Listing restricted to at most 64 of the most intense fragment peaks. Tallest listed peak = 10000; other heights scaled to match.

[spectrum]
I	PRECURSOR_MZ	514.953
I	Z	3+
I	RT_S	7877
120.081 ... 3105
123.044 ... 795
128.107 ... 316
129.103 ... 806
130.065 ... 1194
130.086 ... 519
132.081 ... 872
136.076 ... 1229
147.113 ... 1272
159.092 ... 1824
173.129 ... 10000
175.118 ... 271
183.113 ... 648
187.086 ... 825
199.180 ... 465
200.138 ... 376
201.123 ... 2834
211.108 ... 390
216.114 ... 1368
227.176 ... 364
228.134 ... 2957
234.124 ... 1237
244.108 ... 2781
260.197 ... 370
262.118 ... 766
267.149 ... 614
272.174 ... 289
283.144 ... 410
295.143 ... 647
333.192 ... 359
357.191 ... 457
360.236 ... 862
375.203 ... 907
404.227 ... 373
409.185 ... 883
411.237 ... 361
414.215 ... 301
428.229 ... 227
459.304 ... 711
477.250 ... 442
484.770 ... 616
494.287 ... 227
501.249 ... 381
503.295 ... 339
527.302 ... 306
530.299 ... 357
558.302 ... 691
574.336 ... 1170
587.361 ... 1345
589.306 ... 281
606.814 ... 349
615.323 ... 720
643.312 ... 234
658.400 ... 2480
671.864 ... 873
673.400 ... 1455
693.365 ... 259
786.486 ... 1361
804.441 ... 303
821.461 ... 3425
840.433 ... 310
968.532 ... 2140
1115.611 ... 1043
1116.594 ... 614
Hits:
1. SLLNFFYAQVGRK (0.99)
Modifications: none
Molecular formula: C73H111N19O18
Explained intensity: 68%
Cleavages seen: 10 of 12
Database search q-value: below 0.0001
Protein match: Phragmoplastin DRP1C (DRP1C, Q8LF21)
Position in protein: 560-572
Residues whose order the peaks leave open: S1-L2, G11-R12
Fragment assignments:
173.13 → a(2)
821.46 → y(7)
120.08 → immonium F
228.13 → int. LN
201.12 → b(2)
658.40 → y(6)
968.53 → y(8)
587.36 → y(5)
147.11 → y(1)
234.12 → int. NF-28
136.08 → immonium Y
1115.61 → y(9)
375.20 → int. LNF
409.19 → int. NFF
671.86 → y(11)^2
360.24 → y(3)
129.10 → y(1)-18
262.12 → int. NF
615.32 → y(10)^2
459.30 → y(4)
558.30 → y(9)^2
183.11 → b(2)-18
295.14 → int. FF
484.77 → y(8)^2
267.15 → int. FF-28
130.09 → y(1)-17
199.18 → int. LL-28
200.14 → int. LN-28
227.18 → int. LL
411.24 → y(7)^2
606.81 → y(10)-17^2
804.44 → y(7)-17
Likely interfering peptide: GWLVAGWIK, 2+, precursor 515.30. Ions: b(2) 244.11, y(2) 260.20, b(3) 357.19, y(4) 503.30, y(5) 574.34, y(6) 673.40, y(7) 786.49

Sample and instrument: Derived from Arabidopsis thaliana. Sample details: material: seedlings; time: 8 days growth, 6 h biotin labelling; medium: liquid medium; extract: streptavidin-purified biotinylated proteins, on-bead trypsin digest. Digestion enzyme: trypsin. Measurements were performed with Q Exactive Plus as the instrument.